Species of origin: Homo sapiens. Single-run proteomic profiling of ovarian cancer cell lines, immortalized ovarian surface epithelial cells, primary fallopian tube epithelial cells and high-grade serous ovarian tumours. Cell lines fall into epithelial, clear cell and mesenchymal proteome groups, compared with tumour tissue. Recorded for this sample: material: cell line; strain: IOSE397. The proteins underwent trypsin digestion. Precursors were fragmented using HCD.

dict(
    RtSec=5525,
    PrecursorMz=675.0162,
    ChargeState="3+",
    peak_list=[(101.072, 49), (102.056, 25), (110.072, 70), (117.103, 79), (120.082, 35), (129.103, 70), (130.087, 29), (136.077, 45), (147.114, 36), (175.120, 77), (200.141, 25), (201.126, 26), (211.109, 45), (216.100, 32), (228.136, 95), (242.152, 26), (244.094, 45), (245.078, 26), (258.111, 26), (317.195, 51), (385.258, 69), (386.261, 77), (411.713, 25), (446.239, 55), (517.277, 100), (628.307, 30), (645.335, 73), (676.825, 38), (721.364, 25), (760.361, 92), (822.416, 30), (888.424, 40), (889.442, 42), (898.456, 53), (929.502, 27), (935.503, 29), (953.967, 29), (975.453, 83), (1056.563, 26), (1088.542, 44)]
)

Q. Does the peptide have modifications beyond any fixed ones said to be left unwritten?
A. Yes, the following: deamidation on Q15.

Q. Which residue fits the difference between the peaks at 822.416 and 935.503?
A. The gap is 113.087, which matches leucine or isoleucine (L/I), residue mass 113.084.

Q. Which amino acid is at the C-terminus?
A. Arginine, i.e. R.

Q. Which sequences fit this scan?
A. VQEQVHTLLSQDQAQ[+0.9840]AAR
Conf.: confident, 99%

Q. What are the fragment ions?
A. y1 = 175.120, y3 = 317.195, y4 = 446.239, y5 = 517.277, y6 = 645.335, y7 = 760.361, y8 = 888.424, y9 = 975.453, y10 = 1088.542, y16++ = 898.456, b2 = 228.136, b6 = 721.364, b7 = 822.416, b7++ = 411.713, b8 = 935.503, b16++ = 889.442, y6-NH3 = 628.307, y17-NH3++ = 953.967, b2-NH3 = 211.109, a2 = 200.141, int(LS) = 201.126, int(SQ) = 216.100, int(QD) = 244.094, int(QE) = 258.111, Imm-Q = 101.072, Imm-E = 102.056, Imm-H = 110.072